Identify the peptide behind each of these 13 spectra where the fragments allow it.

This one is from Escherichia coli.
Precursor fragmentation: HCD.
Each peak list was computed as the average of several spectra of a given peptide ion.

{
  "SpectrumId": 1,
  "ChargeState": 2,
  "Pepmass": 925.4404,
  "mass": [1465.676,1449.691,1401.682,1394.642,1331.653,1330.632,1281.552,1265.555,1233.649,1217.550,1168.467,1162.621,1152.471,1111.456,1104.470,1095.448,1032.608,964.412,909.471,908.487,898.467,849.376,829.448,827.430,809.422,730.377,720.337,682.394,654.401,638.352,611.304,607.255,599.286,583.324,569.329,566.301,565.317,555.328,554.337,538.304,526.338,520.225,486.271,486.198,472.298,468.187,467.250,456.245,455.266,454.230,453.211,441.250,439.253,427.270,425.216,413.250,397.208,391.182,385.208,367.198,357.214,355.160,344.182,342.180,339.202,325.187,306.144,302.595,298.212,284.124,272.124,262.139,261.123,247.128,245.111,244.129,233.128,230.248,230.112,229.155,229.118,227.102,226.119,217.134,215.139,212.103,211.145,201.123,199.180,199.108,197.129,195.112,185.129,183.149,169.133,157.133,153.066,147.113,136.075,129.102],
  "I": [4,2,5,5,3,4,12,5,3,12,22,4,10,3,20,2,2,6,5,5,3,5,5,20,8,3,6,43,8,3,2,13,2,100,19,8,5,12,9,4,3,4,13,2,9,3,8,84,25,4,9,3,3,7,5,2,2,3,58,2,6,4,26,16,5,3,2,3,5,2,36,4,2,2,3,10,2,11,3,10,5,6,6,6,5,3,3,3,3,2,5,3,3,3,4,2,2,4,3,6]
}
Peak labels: 147.113 = y1; 262.139 = y2; 391.182 = y3; 520.225 = y4; 607.255 = y5; 720.337 = y6; 849.376 = y7; 964.412 = y8; 1111.456 = y9; 1168.467 = y10; 1281.552 = y11; 1394.642 = y12; 1465.676 = y13; 272.124 = b2; 385.208 = b3; 456.245 = b4; 569.329 = b5; 129.102 = y1-18; 245.111 = y2-17; 1104.470 = y10-64; 1217.550 = y11-64; 1330.632 = y12-64; 1401.682 = y13-64; 367.198 = b3-18; 244.129 = a2; 357.214 = a3; 298.212 = internal IIA; 1331.653 = y12-64 13C
Candidate peptides:
- (carb)-DIIAILGM(ox)DELSEEDK (99%)
Modifications: carbamylation on the N-terminus and oxidation on M8; Monoisotopic mass: 1848.8663 Da; Protein's organism: Escherichia coli

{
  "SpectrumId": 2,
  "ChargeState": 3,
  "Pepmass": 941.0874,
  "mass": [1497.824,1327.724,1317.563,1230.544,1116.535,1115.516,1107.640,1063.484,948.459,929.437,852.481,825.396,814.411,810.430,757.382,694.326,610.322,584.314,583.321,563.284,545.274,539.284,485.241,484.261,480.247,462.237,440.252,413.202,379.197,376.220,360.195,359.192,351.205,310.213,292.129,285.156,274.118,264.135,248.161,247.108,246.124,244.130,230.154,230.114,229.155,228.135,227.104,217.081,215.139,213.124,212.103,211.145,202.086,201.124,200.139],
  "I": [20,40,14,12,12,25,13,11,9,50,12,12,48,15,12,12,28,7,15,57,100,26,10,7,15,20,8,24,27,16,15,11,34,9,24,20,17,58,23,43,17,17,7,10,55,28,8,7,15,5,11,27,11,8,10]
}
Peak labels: 248.161 = y2; 376.220 = y3; 539.284 = y4; 610.322 = y5; 757.382 = y6; 379.197 = y6(2+); 814.411 = y7; 929.437 = y8; 1115.516 = y9; 1230.544 = y10; 230.154 = y2-18; 359.192 = y3-17; 310.213 = internal PIV; 1116.535 = y9 13C
Candidate peptides:
- QY(no2)PIVSIEDGLDESDWDGFAYQTK (90%)
Modifications: nitration on Y2; Monoisotopic mass: 2820.2402 Da; Protein's organism: Escherichia coli

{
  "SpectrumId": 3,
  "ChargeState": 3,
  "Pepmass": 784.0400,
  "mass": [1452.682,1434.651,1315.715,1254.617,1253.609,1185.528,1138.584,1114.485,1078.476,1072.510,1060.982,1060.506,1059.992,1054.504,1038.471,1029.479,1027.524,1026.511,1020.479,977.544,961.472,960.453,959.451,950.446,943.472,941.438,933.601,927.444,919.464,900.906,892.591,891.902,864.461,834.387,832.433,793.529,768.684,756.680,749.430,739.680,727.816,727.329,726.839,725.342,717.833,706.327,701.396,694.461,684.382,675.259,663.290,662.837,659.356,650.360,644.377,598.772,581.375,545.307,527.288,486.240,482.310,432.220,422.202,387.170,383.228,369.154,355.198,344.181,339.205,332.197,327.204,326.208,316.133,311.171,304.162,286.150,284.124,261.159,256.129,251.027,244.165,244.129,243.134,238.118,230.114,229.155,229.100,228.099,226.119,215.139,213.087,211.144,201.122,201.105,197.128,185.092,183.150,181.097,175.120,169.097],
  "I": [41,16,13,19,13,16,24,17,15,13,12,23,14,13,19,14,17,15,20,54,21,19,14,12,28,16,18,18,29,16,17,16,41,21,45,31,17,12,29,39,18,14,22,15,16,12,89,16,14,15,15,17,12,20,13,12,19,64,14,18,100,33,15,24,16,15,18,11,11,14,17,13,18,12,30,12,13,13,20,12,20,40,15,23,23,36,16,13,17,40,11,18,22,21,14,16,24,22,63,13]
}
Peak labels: 175.120 = y1; 304.162 = y2; 432.220 = y3; 545.307 = y4; 644.377 = y5; 701.396 = y6; 832.433 = y7; 961.472 = y8; 229.100 = b2; 316.133 = b3; 387.170 = b4; 486.240 = b5; 706.327 = b7; 834.387 = b8; 286.150 = y2-18; 527.288 = y4-18; 684.382 = y6-17; 943.472 = y8-18; 369.154 = b4-18; 201.105 = a2; 238.118 = internal PSA-18; 256.129 = internal PSA; 355.198 = internal PSAV; 383.228 = internal PTLA
Candidate peptides:
- MPSAVGYQPTLAE(co2)EMGVLQER (98%)
Modifications: carboxylation on E13; Monoisotopic mass: 2349.0981 Da; Protein's organism: Escherichia coli

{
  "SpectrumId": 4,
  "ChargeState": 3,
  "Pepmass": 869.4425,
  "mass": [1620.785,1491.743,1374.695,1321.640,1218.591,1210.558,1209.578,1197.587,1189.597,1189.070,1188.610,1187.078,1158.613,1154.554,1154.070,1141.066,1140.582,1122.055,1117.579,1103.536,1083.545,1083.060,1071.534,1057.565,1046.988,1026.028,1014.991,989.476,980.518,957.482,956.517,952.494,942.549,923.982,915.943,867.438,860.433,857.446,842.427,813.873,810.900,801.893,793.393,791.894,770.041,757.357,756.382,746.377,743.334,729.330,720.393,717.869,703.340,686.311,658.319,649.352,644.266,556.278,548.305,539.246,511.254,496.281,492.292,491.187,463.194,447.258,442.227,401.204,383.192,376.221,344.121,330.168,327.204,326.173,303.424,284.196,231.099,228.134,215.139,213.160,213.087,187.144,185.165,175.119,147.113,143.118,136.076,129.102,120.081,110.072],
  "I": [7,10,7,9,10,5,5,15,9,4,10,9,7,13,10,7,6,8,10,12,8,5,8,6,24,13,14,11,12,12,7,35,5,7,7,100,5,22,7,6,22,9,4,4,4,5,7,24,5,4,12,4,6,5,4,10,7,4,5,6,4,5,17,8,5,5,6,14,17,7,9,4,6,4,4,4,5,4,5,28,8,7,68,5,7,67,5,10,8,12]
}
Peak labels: 147.113 = y1; 376.221 = y3; 447.258 = y4; 548.305 = y5; 649.352 = y6; 720.393 = y7; 857.446 = y8; 1321.640 = y12; 717.869 = y13(2+); 1491.743 = y14; 746.377 = y14(2+); 1620.785 = y15; 810.900 = y15(2+); 867.438 = y16(2+); 923.982 = y17(2+); 952.494 = y18(2+); 1026.028 = y19(2+); 1083.060 = y20(2+); 1197.587 = y22(2+); 213.160 = b2; 327.204 = b3; 442.227 = b4; 556.278 = b5; 703.340 = b6; 129.102 = y1-18; 1071.534 = y10-18; 801.893 = y15-18(2+); 1189.070 = y22-17(2+); 539.246 = b5-17; 686.311 = b6-17; 743.334 = b7-17; 185.165 = a2; 228.134 = internal IN; 284.196 = internal GII; 344.121 = internal NDN; 491.187 = internal NDNF; 110.072 = H immonium; 120.081 = F immonium; 1083.545 = y20(2+) 13C
Candidate peptides:
- VINDNFGIIEGLMTTV(diox)HATTATQK (99%)
Modifications: dioxidation on V16; Monoisotopic mass: 2605.3058 Da; Protein's organism: Escherichia coli

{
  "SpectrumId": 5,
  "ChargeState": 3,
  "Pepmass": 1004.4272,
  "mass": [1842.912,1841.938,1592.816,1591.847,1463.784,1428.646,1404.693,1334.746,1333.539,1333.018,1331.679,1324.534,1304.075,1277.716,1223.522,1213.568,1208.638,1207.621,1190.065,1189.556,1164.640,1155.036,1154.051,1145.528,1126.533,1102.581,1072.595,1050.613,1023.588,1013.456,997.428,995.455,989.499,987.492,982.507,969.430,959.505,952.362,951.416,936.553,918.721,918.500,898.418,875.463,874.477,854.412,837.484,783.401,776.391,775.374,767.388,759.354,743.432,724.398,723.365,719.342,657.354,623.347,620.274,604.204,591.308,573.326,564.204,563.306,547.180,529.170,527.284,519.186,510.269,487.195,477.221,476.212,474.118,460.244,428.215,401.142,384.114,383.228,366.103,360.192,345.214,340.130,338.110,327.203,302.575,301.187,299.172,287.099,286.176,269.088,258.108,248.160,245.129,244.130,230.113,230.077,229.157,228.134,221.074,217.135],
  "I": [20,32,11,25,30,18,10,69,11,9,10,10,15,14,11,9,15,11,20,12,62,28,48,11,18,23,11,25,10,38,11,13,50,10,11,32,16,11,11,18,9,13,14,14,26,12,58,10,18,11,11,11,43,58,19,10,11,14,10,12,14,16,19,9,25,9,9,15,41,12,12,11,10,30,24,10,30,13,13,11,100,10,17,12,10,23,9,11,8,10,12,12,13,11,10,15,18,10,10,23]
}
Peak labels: 248.160 = y2; 345.214 = y3; 460.244 = y4; 573.326 = y5; 743.432 = y7; 874.477 = y8; 989.499 = y9; 1102.581 = y10; 1404.693 = y13; 230.077 = b3; 287.099 = b4; 401.142 = b5; 564.204 = b6; 327.203 = y3-18; 1013.456 = y18-17(2+); 269.088 = b4-18; 384.114 = b5-17; 547.180 = b6-17; 604.204 = b7-17; 244.130 = internal AAT
Candidate peptides:
- GGDGNYGYNAATEEY(no2)GNMIDMGILDPTK (65%)
- GGDGNYGY(no2)NAATEEYGNMIDMGILDPTK (25%)
Same sequence; the site is what is uncertain.
Protein's organism: Escherichia coli

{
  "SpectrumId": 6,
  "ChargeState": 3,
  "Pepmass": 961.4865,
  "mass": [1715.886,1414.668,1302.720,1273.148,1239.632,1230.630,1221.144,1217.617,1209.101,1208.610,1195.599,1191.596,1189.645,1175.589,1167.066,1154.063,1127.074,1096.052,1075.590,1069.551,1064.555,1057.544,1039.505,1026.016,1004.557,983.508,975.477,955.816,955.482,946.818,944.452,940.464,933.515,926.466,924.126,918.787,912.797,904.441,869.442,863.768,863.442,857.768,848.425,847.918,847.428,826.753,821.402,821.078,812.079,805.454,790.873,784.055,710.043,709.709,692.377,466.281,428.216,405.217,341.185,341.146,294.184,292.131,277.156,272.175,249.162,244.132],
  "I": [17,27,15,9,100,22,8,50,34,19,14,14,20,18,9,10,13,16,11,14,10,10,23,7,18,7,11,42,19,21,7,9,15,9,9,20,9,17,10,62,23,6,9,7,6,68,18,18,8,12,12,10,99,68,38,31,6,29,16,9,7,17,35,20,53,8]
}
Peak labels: 466.281 = y3; 692.377 = y5; 805.454 = y6; 933.515 = y7; 1004.557 = y8; 1075.590 = y9; 1189.645 = y10; 1302.720 = y11; 1127.074 = y20(2+); 1239.632 = y22(2+); 826.753 = y22(3+); 869.442 = y23(3+); 277.156 = b2; 405.217 = b3; 1230.630 = y22-18(2+); 249.162 = a2; 955.482 = precursor-18(3+); 955.816 = precursor-17(3+)
Candidate peptides:
- LYQPQDATTNPSLILNAAQIPEYRK + a potassium ion in place of a proton (+37.956 Da) (site open) (90%)
Protein's organism: Escherichia coli

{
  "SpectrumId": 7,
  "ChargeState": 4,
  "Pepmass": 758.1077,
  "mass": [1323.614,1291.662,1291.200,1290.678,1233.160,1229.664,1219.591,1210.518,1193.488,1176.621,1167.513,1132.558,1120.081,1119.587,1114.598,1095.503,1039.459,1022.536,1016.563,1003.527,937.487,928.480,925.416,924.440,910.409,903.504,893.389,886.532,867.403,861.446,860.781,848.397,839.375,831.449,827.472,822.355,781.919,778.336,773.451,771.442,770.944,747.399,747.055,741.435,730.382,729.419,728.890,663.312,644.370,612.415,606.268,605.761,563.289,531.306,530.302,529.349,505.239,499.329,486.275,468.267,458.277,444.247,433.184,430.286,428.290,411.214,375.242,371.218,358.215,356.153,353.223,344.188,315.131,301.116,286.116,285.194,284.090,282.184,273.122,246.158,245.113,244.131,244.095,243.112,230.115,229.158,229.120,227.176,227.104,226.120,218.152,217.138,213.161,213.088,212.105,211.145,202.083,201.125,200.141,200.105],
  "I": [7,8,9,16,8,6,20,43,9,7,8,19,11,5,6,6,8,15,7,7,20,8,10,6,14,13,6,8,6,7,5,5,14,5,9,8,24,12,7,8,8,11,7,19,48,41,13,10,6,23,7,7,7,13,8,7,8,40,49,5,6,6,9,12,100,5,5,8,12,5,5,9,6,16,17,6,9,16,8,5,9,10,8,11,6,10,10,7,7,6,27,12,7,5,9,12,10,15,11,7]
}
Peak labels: 218.152 = y2; 428.290 = y4; 499.329 = y5; 612.415 = y6; 286.116 = b3; 433.184 = b4; 839.375 = b7; 910.409 = b8; 1095.503 = b10; 1210.518 = b11; 605.761 = b11(2+); 1323.614 = b12; 200.141 = y2-18; 201.125 = y2-17; 822.355 = b7-17; 893.389 = b8-17; 1193.488 = b11-17; 273.122 = internal SNA; 282.184 = internal LAP; 301.116 = internal GQD; 353.223 = internal APLA; 505.239 = internal NFDK; 606.268 = b11(2+) 13C
Candidate peptides:
- (carb)-GANFDKYAGQDIVSNASC(cam)TTNC(cam)LAPLAK (90%)
Modifications: carbamylation on the N-terminus, carbamidomethylation on C18 and carbamidomethylation on C22; Monoisotopic mass: 3028.4019 Da; Protein's organism: Escherichia coli

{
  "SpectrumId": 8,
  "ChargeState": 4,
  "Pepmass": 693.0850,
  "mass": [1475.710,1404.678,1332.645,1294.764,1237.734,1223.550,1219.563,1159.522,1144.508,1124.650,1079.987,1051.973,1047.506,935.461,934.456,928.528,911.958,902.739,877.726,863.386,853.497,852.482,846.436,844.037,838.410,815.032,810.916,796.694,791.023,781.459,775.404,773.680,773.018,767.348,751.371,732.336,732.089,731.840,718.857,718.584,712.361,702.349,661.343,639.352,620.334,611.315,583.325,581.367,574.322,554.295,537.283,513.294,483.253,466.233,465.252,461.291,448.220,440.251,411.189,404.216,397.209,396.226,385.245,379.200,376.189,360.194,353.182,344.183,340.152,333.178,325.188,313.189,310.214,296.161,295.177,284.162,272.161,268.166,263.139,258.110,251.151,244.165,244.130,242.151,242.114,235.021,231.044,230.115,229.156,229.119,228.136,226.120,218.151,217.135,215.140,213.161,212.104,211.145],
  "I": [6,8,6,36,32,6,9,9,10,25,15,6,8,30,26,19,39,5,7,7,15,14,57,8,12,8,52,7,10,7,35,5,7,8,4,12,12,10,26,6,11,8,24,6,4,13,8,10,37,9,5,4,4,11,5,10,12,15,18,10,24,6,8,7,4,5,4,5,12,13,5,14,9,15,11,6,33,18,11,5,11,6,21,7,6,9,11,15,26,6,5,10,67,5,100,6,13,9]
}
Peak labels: 218.151 = y2; 333.178 = y3; 404.216 = y4; 574.322 = y6; 483.253 = y9(2+); 661.343 = y12(2+); 718.857 = y13(2+); 775.404 = y14(2+); 810.916 = y15(2+); 846.436 = y16(2+); 911.958 = y17(2+); 313.189 = b3; 295.177 = b3-18; 296.161 = b3-17; 396.226 = b4-18; 397.209 = b4-17; 554.295 = b6-18; 611.315 = b7-18; 712.361 = b8-18; 212.104 = internal AGT-18; 230.115 = internal AGT; 242.151 = internal GLA; 258.110 = internal ADA
Candidate peptides:
- QAITSAGTGC(cam)MAALDAERYLDGLADAK (90%)
Modifications: carbamidomethylation on C10; Monoisotopic mass: 2768.3109 Da; Protein's organism: Escherichia coli

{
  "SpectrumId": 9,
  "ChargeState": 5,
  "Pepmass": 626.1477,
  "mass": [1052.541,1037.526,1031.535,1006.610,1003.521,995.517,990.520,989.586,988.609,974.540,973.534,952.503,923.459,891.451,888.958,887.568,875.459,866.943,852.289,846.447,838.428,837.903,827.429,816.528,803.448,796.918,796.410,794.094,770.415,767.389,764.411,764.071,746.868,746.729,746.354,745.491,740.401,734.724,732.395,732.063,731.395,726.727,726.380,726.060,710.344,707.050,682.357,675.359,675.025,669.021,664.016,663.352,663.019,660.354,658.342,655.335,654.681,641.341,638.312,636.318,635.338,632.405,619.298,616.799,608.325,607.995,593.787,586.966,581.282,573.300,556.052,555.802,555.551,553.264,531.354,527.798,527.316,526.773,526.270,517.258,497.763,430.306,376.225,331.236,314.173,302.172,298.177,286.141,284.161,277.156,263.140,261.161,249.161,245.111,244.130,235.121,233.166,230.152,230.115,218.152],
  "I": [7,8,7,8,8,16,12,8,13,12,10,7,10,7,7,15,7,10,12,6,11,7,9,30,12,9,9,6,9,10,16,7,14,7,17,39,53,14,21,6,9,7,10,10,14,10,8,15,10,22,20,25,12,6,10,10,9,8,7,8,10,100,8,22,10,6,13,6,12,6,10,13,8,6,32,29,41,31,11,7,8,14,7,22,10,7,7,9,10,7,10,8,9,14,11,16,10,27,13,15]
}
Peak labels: 218.152 = y2; 331.236 = y3; 430.306 = y4; 531.354 = y5; 632.405 = y6; 745.491 = y7; 816.528 = y8; 887.568 = y9; 988.609 = y10; 230.152 = b2; 796.918 = b15(2+); 660.354 = b6-17; 244.130 = internal TAA; 284.161 = internal TTV-18; 302.172 = internal TTV
Candidate peptides:
- TKPHVNVGTIGHVDHGK(mmts)TTLTAAITTVLAK (90%)
Modifications: methylthio (MMTS) blocking on K17; Monoisotopic mass: 3125.7019 Da

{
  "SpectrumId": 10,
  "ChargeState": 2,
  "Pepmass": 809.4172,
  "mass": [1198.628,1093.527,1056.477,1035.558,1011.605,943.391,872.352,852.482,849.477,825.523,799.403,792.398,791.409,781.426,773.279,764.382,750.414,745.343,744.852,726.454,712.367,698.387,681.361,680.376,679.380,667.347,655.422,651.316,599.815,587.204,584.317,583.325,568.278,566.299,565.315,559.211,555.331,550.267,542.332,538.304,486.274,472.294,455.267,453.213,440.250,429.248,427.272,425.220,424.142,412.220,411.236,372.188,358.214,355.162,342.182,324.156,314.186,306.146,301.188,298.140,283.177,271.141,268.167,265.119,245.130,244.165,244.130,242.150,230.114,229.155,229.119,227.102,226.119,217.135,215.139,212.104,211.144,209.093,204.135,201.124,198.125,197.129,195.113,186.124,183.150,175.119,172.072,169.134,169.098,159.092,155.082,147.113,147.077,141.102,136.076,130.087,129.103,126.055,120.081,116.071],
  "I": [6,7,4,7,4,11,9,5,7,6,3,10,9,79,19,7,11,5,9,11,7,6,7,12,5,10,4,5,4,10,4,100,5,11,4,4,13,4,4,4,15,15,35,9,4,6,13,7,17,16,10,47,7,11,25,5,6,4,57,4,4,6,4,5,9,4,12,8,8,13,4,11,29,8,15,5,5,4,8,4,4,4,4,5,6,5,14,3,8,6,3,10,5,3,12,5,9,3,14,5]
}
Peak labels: 147.113 = y1; 204.135 = y2; 301.188 = y3; 429.248 = y4; 542.332 = y5; 655.422 = y6; 726.454 = y7; 825.523 = y8; 1011.605 = y9; 172.072 = b2; 271.141 = b3; 129.103 = y1-18; 130.087 = y1-17; 186.124 = y2-18; 283.177 = y3-18; 411.236 = y4-18; 412.220 = y4-17; 136.076 = Y immonium; 159.092 = W immonium
Candidate peptides:
- GNVE(co2)YWVALIQPGK (99%)
Modifications: carboxylation on E4; Monoisotopic mass: 1616.8199 Da; Protein's organism: Escherichia coli

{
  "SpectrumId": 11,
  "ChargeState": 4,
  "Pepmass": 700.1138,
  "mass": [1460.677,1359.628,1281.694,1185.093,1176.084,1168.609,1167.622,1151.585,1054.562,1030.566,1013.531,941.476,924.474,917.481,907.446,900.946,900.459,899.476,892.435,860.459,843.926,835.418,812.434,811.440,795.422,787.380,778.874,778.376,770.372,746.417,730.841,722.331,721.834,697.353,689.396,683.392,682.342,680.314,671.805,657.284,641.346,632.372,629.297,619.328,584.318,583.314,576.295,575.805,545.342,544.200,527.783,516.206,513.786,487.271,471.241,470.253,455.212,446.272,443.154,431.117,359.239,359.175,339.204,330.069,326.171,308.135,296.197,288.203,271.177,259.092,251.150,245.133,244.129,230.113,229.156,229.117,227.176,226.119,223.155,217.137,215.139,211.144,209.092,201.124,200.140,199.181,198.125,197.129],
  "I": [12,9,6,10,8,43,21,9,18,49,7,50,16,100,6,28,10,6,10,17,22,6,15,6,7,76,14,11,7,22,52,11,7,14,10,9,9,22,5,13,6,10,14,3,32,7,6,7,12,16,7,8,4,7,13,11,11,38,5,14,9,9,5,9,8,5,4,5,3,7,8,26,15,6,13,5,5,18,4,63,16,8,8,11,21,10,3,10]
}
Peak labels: 288.203 = y2; 359.239 = y3; 446.272 = y4; 545.342 = y5; 632.372 = y6; 689.396 = y7; 746.417 = y8; 860.459 = y9; 917.481 = y10; 1030.566 = y11; 1167.622 = y12; 245.133 = b2; 359.175 = b3; 487.271 = b4; 584.318 = b5; 683.392 = b6; 812.434 = b7; 941.476 = b8; 471.241 = b8(2+); 1054.562 = b9; 527.783 = b9(2+); 1168.609 = b10; 1281.694 = b11; 641.346 = b11(2+); 271.177 = y2-17; 899.476 = y10-18; 900.459 = y10-17; 1013.531 = y11-17; 1151.585 = b10-17; 575.805 = b10-18(2+); 576.295 = b10-17(2+); 217.137 = a2; 197.129 = internal PV; 199.181 = internal II-28; 201.124 = internal VE-28; 215.139 = internal IT; 223.155 = internal HL-28; 226.119 = internal GSV-18; 227.176 = internal II; 229.117 = internal VE; 244.129 = internal GSV; 251.150 = internal HL; 259.092 = internal EE; 326.171 = internal PVE; 455.212 = internal PVEE; 682.342 = internal PVEELN
Candidate peptides:
- MLNKPVEELNIITC(diox)HLGNGGSVSAIR (99%)
Modifications: dioxidation on C14; Monoisotopic mass: 2796.4262 Da; Protein's organism: Escherichia coli

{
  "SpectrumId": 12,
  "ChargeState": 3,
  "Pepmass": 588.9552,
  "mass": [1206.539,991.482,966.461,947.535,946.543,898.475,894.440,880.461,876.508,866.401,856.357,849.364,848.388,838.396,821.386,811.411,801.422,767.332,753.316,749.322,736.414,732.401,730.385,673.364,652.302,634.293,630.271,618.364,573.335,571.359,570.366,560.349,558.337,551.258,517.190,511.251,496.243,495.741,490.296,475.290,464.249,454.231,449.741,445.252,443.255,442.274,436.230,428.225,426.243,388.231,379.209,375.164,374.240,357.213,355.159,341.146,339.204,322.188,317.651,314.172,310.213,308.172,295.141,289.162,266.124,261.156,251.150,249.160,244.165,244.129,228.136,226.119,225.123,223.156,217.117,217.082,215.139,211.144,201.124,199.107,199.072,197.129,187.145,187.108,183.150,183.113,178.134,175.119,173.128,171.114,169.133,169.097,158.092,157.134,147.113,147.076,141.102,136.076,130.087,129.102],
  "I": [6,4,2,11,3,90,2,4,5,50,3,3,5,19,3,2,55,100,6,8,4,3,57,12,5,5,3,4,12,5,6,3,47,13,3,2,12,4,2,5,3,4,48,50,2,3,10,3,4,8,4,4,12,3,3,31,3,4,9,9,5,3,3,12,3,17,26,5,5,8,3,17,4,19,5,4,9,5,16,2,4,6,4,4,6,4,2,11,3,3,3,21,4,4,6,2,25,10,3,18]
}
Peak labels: 175.119 = y1; 289.162 = y3; 388.231 = y4; 445.252 = y5; 558.337 = y6; 673.364 = y7; 730.385 = y8; 801.422 = y9; 898.475 = y10; 449.741 = y10(2+); 158.092 = y1-17; 428.225 = y5-17; 880.461 = y10-18; 141.102 = internal PA-28; 169.097 = internal PA; 169.133 = internal VP-28; 171.114 = internal LG; 197.129 = internal VP; 199.072 = internal DT-18; 217.082 = internal DT; 226.119 = internal PAG; 341.146 = internal PAGD; 454.231 = internal PAGDI; 511.251 = internal PAGDIG
Candidate peptides:
- (cm)-HLGADTDVPAGDIGVGGR (99%)
Modifications: carboxymethylation on the N-terminus; Monoisotopic mass: 1763.8438 Da; Protein's organism: Escherichia coli

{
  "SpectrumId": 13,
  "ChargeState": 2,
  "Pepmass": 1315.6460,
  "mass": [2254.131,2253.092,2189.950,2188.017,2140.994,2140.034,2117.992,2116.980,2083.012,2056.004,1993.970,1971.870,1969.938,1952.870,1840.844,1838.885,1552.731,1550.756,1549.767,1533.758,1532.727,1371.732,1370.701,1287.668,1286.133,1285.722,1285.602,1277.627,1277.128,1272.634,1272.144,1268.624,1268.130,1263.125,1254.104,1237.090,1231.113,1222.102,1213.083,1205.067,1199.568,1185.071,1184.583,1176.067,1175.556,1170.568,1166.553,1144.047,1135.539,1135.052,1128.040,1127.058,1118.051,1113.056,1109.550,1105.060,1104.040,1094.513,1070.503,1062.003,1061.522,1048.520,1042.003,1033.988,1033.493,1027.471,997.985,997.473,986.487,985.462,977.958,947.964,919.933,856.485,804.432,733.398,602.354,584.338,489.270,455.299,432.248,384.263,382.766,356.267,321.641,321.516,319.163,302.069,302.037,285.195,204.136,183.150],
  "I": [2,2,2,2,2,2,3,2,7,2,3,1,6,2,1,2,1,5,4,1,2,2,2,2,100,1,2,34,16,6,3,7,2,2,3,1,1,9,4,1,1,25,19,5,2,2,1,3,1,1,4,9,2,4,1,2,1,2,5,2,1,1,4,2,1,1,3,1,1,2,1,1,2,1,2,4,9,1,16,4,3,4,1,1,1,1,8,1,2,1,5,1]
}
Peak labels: 204.136 = y2; 319.163 = y3; 432.248 = y4; 489.270 = y5; 602.354 = y6; 733.398 = y7; 804.432 = y8; 285.195 = b3; 384.263 = b4; 455.299 = b5; 584.338 = y6-18; 1033.493 = y10-18; 356.267 = a4
Candidate peptides:
- KGVVACSAGNHAQGVSLSC(cam)AMLGIDGK (90%)
Modifications: carbamidomethylation on C19; Monoisotopic mass: 2629.2775 Da; Protein's organism: Escherichia coli